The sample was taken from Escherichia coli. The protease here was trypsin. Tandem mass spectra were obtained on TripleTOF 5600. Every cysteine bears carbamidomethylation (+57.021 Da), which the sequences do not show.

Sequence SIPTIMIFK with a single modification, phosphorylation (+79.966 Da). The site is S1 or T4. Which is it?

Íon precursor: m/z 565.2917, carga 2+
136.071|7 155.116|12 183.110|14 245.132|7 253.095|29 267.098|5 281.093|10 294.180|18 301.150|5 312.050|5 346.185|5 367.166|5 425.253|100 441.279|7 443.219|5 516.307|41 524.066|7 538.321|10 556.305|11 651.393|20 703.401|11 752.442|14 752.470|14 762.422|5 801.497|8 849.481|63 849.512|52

The site that agrees with y7^2 at 425.253, y6 at 752.442 and y7 at 849.481 is S1 and not T4. With the modification at S1, the peptide reads S[+79.9663]IPTIMIFK.

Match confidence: 98%
Ions assigned:
425.253  y7^2
849.481  y7
516.307  precursor-98^2
253.095  a2
651.393  y5
294.180  y2
183.110  b2-98
752.442  y6
281.093  b2
245.132  internal-IM